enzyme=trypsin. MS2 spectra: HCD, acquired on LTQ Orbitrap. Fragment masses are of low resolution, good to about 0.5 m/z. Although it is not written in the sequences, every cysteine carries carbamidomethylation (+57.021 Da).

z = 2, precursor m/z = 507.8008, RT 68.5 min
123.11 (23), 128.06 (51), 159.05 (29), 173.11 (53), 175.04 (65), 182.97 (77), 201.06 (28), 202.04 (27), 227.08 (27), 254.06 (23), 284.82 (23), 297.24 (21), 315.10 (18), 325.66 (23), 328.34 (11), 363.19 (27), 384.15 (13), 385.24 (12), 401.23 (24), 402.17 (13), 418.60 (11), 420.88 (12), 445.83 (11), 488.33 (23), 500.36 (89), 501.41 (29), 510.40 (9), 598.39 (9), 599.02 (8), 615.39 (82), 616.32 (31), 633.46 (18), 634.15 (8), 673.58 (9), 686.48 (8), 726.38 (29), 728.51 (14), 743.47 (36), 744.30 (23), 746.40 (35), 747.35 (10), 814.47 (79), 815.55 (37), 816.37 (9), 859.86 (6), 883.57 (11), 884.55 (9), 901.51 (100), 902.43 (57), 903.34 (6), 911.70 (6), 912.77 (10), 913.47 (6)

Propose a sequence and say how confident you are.
LSAQDVLLR (99%)

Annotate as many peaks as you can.
a2 173.11; y1 175.04; b2 201.06; b3-18 254.06; y3 401.23; y4 500.36; y4 iso1 501.41; y5-17 598.39; y5 615.39; y5 iso1 616.32; y6-17 726.38; y6 743.47; y7 814.47; y7 iso1 815.55; y8 901.51; y8 iso1 902.43

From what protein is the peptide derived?
Laminin subunit beta-1b precursor (lamb1b, F1REL9), residues 1459 to 1467.

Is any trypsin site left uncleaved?
No site was missed.